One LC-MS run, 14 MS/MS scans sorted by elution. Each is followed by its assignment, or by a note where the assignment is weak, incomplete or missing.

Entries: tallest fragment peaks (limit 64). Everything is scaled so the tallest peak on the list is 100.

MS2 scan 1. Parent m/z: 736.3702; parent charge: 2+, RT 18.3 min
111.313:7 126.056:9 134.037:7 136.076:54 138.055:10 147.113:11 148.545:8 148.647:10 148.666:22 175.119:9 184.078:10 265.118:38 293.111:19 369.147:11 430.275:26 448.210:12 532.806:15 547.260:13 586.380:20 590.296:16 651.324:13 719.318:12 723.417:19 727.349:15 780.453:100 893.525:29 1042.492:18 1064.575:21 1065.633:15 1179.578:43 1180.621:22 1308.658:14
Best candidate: YEDGNIGHRPSVK
P(correct): 99%
Monoisotopic mass: 1470.7215 Da
Matched intensity: 56%
Order taken from the database: G4-N5, H8-R9, P10-V12
Annotated peaks: 136.076 [Imm-Y]; 147.113 [y1]; 265.118 [a2]; 293.111 [b2]; 430.275 [y4]; 532.806 [y10^2]; 723.417 [y6]; 727.349 [precursor-18^2]; 780.453 [y7]; 893.525 [y8]; 1064.575 [y10]; 1308.658 [y12]

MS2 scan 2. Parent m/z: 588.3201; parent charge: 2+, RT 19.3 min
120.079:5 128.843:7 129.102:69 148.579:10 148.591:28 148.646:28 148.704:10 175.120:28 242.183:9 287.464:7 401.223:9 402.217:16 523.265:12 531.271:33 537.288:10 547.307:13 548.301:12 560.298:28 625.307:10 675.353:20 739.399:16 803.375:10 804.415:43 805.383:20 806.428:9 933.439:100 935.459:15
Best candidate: IKEEQMQIR selected as M+1
P(correct): 99%
Monoisotopic mass: 1173.6176 Da
Matched intensity: 43%
Order taken from the database: M6-I8
Annotated peaks: 175.120 [y1]; 242.183 [b2]; 531.271 [y8^2]; 547.307 [y4]; 675.353 [y5]; 804.415 [y6]; 933.439 [y7]

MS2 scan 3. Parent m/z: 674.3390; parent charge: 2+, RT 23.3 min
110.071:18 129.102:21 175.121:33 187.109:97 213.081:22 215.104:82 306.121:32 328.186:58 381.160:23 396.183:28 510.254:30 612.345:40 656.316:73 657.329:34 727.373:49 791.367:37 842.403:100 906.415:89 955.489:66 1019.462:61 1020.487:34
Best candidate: DVIIDDKEM[Oxidation]PR selected as M+1
P(correct): 99%
Monoisotopic mass: 1345.6548 Da
Matched intensity: 65%
Order taken from the database: D1-V2, D6-P10
Annotated peaks: 175.121 [y1]; 187.109 [a2]; 215.104 [b2]; 328.186 [b3]; 396.183 [y6^2]; 510.254 [y8^2]; 727.373 [y6-64]; 791.367 [y6]; 842.403 [y7-64]; 906.415 [y7]; 955.489 [y8-64]

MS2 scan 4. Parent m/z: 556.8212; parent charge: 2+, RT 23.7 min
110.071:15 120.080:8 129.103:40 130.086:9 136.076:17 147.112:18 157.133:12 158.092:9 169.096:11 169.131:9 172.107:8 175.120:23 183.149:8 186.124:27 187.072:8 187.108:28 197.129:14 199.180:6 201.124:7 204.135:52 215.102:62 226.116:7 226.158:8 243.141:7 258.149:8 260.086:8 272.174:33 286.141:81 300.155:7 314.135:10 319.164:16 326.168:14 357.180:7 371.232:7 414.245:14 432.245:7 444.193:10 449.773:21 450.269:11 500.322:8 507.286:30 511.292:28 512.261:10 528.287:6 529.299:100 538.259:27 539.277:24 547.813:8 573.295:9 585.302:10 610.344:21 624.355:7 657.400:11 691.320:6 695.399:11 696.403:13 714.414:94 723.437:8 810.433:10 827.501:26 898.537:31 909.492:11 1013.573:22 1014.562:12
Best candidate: VDALGKPIDGK
P(correct): 99%
Monoisotopic mass: 1111.6237 Da
Matched intensity: 62%
Order taken from the database: none
Annotated peaks: 129.103 [y1-18]; 130.086 [y1-17]; 147.112 [y1]; 186.124 [y2-18]; 187.072 [internal DA]; 187.108 [a2]; 204.135 [y2]; 215.102 [b2]; 258.149 [a3]; 286.141 [b3]; 300.155 [internal DAL]; 319.164 [y3]; 357.180 [internal DALG]; 432.245 [y4]; 449.773 [y9^2]; 507.286 [y10^2]; 511.292 [y5-18]; 529.299 [y5]; 547.813 [precursor-18^2]; 657.400 [y6]; 696.403 [y7-18]; 714.414 [y7]; 827.501 [y8]; 898.537 [y9]; 1013.573 [y10]

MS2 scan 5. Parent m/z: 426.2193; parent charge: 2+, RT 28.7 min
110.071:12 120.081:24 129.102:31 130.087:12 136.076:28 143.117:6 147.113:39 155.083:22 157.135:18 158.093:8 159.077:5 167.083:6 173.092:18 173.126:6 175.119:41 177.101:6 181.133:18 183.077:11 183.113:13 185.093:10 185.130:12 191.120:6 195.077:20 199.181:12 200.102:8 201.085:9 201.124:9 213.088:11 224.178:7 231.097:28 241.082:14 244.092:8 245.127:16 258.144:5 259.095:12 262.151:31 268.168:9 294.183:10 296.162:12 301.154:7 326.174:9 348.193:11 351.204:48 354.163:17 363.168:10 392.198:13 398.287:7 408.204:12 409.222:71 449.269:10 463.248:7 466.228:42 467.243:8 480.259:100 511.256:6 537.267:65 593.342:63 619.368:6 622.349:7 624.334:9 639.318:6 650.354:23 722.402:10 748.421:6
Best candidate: EALADGFK selected as M+1
P(correct): 90%
Other candidates: EELAFSR (5%)
Another sequence also explains some of the peaks.
Monoisotopic mass: 849.4232 Da
Matched intensity: 31%
Order taken from the database: E1-A2
Annotated peaks (first sequence): 120.081 [Imm-F]; 129.102 [y1-18]; 130.087 [y1-17]; 147.113 [y1]; 173.092 [a2]; 183.077 [b2-18]; 201.085 [b2]; 244.092 [internal ADG]; 294.183 [y2]; 296.162 [b3-18]; 351.204 [y3]; 466.228 [y4]; 537.267 [y5]; 650.354 [y6]

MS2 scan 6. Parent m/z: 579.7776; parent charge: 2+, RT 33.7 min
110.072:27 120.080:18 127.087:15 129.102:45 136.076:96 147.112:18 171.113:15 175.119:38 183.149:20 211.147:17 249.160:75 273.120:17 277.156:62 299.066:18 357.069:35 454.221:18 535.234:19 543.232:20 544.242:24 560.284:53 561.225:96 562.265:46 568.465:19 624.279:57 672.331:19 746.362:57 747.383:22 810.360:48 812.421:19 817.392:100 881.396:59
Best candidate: IYAWGM[Oxidation]GSTR selected as M+1
P(correct): 85%
Other candidates: another sequence or form (15%)
Monoisotopic mass: 1156.5335 Da
Matched intensity: 46%
Order taken from the database: I1-Y2, G5-T9
Annotated peaks: 136.076 [Imm-Y]; 175.119 [y1]; 249.160 [a2]; 277.156 [b2]; 560.284 [y6-64]; 624.279 [y6]; 746.362 [y7-64]; 810.360 [y7]; 881.396 [y8]

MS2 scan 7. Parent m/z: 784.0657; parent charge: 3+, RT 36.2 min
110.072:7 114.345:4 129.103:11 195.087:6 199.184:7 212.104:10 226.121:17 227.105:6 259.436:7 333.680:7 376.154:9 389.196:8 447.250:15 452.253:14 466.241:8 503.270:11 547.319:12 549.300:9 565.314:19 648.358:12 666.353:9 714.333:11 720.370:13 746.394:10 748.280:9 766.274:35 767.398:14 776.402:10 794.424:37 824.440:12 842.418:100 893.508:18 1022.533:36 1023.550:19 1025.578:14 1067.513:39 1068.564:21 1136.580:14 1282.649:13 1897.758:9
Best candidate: HGALSVTQVELM[Oxidation]PQPPEKEDK selected as M+1
P(correct): 90%
Monoisotopic mass: 2348.1682 Da
Matched intensity: 51%
Order taken from the database: H1-G2, A3-S5, L11-M12, P13-Q14, P15-K21
Annotated peaks: 110.072 [Imm-H]; 129.103 [y1-18]; 195.087 [b2]; 226.121 [internal PQ]; 333.680 [b7^2]; 389.196 [b8-17^2]; 447.250 [b9^2]; 452.253 [internal PPEK]; 466.241 [b5]; 565.314 [b6]; 648.358 [b7-18]; 666.353 [b7]; 776.402 [b8-18]; 794.424 [b8]; 842.418 [y7]; 1022.533 [b10]; 1282.649 [b12]

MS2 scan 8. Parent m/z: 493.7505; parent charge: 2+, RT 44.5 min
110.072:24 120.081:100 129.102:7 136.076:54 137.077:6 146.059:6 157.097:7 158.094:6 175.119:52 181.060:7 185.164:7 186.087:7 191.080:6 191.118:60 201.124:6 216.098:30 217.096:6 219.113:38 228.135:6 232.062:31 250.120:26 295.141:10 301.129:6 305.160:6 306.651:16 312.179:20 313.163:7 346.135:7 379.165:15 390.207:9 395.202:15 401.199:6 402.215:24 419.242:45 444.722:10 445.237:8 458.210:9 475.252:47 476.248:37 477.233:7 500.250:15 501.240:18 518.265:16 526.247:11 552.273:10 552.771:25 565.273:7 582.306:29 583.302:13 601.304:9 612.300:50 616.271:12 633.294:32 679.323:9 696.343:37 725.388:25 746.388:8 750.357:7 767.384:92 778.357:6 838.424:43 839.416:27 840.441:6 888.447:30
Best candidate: FAANYPFR selected as M+1
P(correct): 99%
Monoisotopic mass: 984.4818 Da
Matched intensity: 47%
Order taken from the database: P6-F7
Annotated peaks: 120.081 [Imm-F]; 136.076 [Imm-Y]; 137.077 [Imm-Y iso1]; 158.094 [y1-17]; 175.119 [y1]; 186.087 [internal AN]; 191.118 [a2]; 219.113 [b2]; 305.160 [y2-17]; 402.215 [y3-17]; 419.242 [y3]; 565.273 [y4-17]; 582.306 [y4]; 679.323 [y5-17]; 696.343 [y5]; 750.357 [y6-17]; 767.384 [y6]; 838.424 [y7]

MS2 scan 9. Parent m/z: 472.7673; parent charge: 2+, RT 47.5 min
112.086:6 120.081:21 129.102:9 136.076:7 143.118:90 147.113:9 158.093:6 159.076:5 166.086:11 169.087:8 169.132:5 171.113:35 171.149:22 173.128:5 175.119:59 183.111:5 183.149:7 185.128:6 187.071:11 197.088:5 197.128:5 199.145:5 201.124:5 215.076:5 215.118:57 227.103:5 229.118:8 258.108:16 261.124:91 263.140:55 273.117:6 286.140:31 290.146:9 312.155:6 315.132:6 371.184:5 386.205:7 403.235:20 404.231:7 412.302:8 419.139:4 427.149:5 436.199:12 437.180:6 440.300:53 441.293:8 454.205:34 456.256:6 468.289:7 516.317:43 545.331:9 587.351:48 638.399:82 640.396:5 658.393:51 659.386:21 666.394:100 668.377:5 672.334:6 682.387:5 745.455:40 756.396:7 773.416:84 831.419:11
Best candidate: GLDAALLDR selected as M+1
P(correct): 99%
Monoisotopic mass: 942.5134 Da
Matched intensity: 39%
Order taken from the database: G1-L2
Annotated peaks: 112.086 [Imm-R-17]; 143.118 [a2]; 158.093 [y1-17]; 171.113 [b2]; 175.119 [y1]; 258.108 [internal DAA]; 273.117 [y2-17]; 286.140 [b3]; 290.146 [y2]; 386.205 [y3-17]; 403.235 [y3]; 516.317 [y4]; 587.351 [y5]; 658.393 [y6]; 756.396 [y7-17]; 773.416 [y7]

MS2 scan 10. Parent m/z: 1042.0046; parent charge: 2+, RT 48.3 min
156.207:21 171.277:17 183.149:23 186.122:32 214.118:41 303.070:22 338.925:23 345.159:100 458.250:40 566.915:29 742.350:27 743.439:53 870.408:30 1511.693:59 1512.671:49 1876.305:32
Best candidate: NVMLLPIGSGDDGAHSQNEK selected as M+1
P(correct): 50%
Other candidates: NVMLLPVGSADDGAHSQNEK selected as M+1 (40%)
Another sequence also explains some of the peaks.
Annotated peaks (first sequence): 186.122 [a2]; 214.118 [b2]; 345.159 [b3]; 458.250 [b4]; 742.350 [y6]; 870.408 [y8]; 1511.693 [y15]

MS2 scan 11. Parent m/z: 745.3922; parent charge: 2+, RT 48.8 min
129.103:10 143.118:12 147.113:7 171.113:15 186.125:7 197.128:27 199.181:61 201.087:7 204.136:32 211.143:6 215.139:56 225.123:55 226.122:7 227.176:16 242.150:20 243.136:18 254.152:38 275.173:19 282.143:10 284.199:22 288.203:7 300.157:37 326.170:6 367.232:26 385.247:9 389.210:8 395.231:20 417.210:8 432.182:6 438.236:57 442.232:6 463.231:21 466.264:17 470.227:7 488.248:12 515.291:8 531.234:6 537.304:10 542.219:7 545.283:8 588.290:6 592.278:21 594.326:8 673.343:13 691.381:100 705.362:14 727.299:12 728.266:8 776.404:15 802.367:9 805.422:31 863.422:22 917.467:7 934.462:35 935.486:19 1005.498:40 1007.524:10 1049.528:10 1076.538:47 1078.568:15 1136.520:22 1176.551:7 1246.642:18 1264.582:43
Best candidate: ELGLAAENPGVYAGK selected as M+1
P(correct): 99%
Monoisotopic mass: 1487.7620 Da
Matched intensity: 60%
Order taken from the database: E1-L2
Annotated peaks: 129.103 [y1-18]; 143.118 [internal LG-28]; 147.113 [y1]; 171.113 [internal LG]; 186.125 [y2-18]; 201.087 [internal AE]; 204.136 [y2]; 215.139 [a2]; 225.123 [b2-18]; 242.150 [internal GLA]; 243.136 [b2]; 254.152 [internal PGV]; 275.173 [y3]; 282.143 [b3-18]; 284.199 [internal LGL]; 300.157 [b3]; 395.231 [b4-18]; 438.236 [y4]; 466.264 [b5-18]; 488.248 [internal PGVYA]; 537.304 [y5]; 594.326 [y6]; 691.381 [y7]; 805.422 [y8]; 934.462 [y9]; 1005.498 [y10]; 1076.538 [y11]; 1246.642 [y13]

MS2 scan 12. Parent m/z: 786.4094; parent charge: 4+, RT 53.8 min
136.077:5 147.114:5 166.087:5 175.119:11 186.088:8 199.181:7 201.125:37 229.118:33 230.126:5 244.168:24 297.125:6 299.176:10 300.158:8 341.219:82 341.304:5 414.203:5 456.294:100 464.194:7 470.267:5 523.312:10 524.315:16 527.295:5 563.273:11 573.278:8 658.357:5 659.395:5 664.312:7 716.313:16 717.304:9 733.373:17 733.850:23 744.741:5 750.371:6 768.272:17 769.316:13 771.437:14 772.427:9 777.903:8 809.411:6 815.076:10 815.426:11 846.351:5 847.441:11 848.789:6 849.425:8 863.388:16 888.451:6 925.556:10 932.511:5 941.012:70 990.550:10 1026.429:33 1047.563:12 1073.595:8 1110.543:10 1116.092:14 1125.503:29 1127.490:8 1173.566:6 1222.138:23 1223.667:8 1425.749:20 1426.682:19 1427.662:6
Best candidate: VEANLATPDHNVPTTSRPNGIADISDPIAR selected as M+1
P(correct): 90%
Monoisotopic mass: 3140.5851 Da
Matched intensity: 42%
Order taken from the database: V1-E2, P8-D9, P13-D23, S25-D26, P27-A29
Annotated peaks: 175.119 [y1]; 201.125 [a2]; 229.118 [b2]; 299.176 [internal ANL]; 300.158 [b3]; 414.203 [b4]; 456.294 [y4]; 464.194 [internal PDHN]; 527.295 [b5]; 573.278 [b11-17^2]; 658.357 [y6]; 771.437 [y7]; 815.076 [y23^3]; 848.789 [y24^3]; 941.012 [y18^2]; 990.550 [y19^2]; 1047.563 [y20^2]; 1116.092 [y21^2]; 1222.138 [y23^2]; 1223.667 [y12-18]

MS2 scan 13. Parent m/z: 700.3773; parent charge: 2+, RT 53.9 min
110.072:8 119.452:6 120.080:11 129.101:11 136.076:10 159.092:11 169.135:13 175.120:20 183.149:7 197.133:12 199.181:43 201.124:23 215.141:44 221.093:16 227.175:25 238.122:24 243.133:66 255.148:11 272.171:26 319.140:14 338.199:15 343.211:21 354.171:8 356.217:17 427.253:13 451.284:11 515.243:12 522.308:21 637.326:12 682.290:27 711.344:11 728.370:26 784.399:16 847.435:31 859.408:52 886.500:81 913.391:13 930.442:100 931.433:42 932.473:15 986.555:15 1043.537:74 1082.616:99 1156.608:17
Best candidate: ELILAMQQEAPR selected as M+1
P(correct): 99%
Monoisotopic mass: 1397.7337 Da
Matched intensity: 49%
Order taken from the database: E1-L2, Q7-E9
Annotated peaks: 175.120 [y1]; 199.181 [internal LI-28]; 215.141 [a2]; 227.175 [internal LI]; 243.133 [b2]; 255.148 [y2-17]; 272.171 [y2]; 343.211 [y3]; 356.217 [b3]; 451.284 [b4-18]; 711.344 [y6-17]; 728.370 [y6]; 859.408 [y7]; 930.442 [y8]; 1043.537 [y9]; 1156.608 [y10]

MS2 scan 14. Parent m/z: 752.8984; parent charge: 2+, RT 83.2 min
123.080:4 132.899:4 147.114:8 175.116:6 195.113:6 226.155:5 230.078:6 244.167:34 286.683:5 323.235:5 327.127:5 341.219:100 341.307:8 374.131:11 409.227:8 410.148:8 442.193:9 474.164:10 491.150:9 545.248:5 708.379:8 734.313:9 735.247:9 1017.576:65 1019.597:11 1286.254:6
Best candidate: GSNDLPVLAIDSFR selected as M+1
P(correct): 85%
Other candidates: another sequence or form (15%)
Monoisotopic mass: 1502.7729 Da
Matched intensity: 27%
Order taken from the database: G1-D4, P6-L8, A9-D11, S12-F13
Annotated peaks: 175.116 [y1]; 374.131 [b4]; 409.227 [y3]; 708.379 [y6]; 1017.576 [y9]

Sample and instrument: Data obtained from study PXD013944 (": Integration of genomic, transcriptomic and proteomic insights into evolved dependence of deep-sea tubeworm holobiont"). Sample details: organism: Paraescarpia echinospica with endosymbiont; material: trophosome; setting: deep-sea cold seep. The digesting enzyme was trypsin. Instrument used: LTQ Orbitrap.